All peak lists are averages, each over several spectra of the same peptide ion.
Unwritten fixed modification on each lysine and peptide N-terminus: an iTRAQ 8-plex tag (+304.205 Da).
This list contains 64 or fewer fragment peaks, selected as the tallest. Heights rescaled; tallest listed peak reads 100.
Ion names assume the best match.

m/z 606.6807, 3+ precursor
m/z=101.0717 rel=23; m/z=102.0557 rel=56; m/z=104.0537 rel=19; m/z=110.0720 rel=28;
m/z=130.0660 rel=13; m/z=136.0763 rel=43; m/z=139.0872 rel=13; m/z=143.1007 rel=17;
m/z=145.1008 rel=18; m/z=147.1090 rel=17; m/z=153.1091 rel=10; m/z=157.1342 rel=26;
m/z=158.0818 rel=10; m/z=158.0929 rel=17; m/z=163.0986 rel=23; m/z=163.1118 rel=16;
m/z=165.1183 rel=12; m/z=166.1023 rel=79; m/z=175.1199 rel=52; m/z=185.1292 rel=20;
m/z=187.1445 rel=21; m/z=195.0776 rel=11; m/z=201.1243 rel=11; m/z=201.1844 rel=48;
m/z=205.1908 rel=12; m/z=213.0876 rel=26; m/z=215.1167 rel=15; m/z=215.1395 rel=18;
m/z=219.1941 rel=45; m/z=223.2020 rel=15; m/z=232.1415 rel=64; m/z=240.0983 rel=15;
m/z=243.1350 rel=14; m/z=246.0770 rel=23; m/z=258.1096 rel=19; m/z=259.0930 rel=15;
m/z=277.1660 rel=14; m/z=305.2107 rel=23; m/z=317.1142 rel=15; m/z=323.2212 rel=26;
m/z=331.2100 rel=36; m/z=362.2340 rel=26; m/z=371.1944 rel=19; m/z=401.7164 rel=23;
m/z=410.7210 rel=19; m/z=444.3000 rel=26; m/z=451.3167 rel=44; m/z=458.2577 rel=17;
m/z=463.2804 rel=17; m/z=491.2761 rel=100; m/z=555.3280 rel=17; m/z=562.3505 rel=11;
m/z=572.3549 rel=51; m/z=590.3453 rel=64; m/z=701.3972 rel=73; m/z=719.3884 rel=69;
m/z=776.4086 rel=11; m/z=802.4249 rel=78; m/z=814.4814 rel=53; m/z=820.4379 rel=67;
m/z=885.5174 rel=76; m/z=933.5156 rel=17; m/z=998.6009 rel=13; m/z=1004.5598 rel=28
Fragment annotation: y_1 (175.1199); y_2 (232.1415); y_3 (331.2100); y_4 (444.3000); y_5 (572.3549); y_6 (701.3972); y_7 (814.4814); y_8 (885.5174); y_9 (998.6009); b_1 (362.2340); b_2 (491.2761); b_3 (590.3453); b_4 (719.3884); b_5 (820.4379); b_6 (933.5156); b_7 (1004.5598); y_1-17 (158.0929); y_2-17 (215.1167); y_5-17 (555.3280); b_5-18 (802.4249); a_2 (463.2804); a_3 (562.3505); int(IA-28) (157.1342); int(IA) (185.1292); int(TI-28) (187.1445); int(TI) (215.1395); int(EQ-18) (240.0983); int(LE) (243.1350); int(EQ) (258.1096); int(LEQ) (371.1944); immonium Q (101.0717); immonium E (102.0557); tag ion (305.2107)
Proposed peptides:
1. GEVETIALEQLVGR	very strong
Chemical formula: C72[13C]7H136N21[15N]O26; Backbone bonds with an ion: 13 of 13; Protein: Constitutive lysine decarboxylase (ldcC, P52095); Residues the ladder does not order: none

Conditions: Source species: Escherichia coli. Fragmentation technique: HCD.